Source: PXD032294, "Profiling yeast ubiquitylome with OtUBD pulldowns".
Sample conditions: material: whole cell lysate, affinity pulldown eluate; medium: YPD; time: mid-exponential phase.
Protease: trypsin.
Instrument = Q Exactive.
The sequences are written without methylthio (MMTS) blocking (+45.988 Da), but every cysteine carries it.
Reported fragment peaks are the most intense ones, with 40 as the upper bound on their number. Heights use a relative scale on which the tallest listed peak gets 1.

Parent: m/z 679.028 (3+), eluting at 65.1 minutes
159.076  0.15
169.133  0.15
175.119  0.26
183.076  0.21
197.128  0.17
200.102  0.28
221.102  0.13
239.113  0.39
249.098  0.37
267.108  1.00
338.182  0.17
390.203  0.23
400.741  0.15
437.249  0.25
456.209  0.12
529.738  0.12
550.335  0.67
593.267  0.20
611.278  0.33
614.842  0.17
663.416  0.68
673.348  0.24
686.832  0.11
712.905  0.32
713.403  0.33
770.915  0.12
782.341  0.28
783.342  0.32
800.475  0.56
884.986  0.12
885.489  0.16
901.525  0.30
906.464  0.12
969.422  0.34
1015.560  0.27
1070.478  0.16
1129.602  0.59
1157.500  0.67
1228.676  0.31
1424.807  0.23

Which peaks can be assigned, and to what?
175.119 -> y1, 338.182 -> y2, 437.249 -> y3, 550.335 -> y4, 663.416 -> y5, 800.475 -> y6, 400.741 -> y6^2+, 901.525 -> y7, 1015.560 -> y8, 1129.602 -> y9, 1228.676 -> y10, 614.842 -> y10^2+, 1424.807 -> y12, 712.905 -> y12^2+, 884.986 -> y15^2+, 267.108 -> b2, 611.278 -> b5, 906.464 -> b8, 686.832 -> b12^2+, 249.098 -> b2-18, 593.267 -> b5-18, 239.113 -> a2, 673.348 -> precursor-17^3+, 169.133 -> int. PV-28, 197.128 -> int. PV, 713.403 -> y12^2+ 13C, 885.489 -> y15^2+ 13C

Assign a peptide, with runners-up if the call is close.
- HETKDPVVNNTHIIVYR (99%)

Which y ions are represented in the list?
y1, y2, y3, y4, y5, y6, y7, y8, y9, y10, y12 and y15.